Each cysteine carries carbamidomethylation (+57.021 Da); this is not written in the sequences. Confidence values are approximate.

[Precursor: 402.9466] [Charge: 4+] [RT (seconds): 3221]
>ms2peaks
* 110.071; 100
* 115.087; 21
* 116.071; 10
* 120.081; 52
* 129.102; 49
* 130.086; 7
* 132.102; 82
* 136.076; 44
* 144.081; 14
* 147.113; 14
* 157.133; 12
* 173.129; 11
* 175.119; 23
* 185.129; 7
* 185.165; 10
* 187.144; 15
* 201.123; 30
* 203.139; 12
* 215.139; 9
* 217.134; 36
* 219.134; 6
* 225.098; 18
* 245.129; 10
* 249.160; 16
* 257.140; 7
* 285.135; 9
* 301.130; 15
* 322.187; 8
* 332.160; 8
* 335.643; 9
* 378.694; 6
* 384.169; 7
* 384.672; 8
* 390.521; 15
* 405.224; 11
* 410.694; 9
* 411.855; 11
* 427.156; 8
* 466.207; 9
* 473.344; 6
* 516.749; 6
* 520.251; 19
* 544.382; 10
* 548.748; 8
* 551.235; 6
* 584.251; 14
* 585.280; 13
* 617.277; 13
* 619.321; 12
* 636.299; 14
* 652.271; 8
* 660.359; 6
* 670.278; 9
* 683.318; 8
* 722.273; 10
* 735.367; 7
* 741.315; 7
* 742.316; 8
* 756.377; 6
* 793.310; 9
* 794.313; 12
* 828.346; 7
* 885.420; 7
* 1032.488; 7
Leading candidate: VLYHFEHVDM(+15.99)FR, 99%
Modified residues: oxidation on M10; Elemental formula: C75H105N19O19S; Precursor error: +1.1 ppm; Matched intensity: 42%; Bond coverage: 9 of 11; Stretches of unproven order: V1-L2, D9-M10
Peak labels: 175.119 is y1, 322.187 is y2, 584.251 is y4, 683.318 is y5, 410.694 is y6++, 548.748 is y8++, 617.277 is y9++, 411.855 is y9+++, 466.207 is y10+++, 257.140 is b4++, 660.359 is b5, 405.224 is y3-CH4SO, 520.251 is y4-CH4SO, 619.321 is y5-CH4SO, 756.377 is y6-CH4SO, 378.694 is y6-CH4SO++, 885.420 is y7-CH4SO, 1032.488 is y8-CH4SO, 516.749 is y8-CH4SO++, 585.280 is y9-CH4SO++, 185.165 is a2, 551.235 is internal HFEH, 110.071 is immonium H, 120.081 is immonium F, 136.076 is immonium Y

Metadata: The proteins had been digested by trypsin. The fragmentation method was HCD, and the measurements were made on Orbitrap Exploris 480.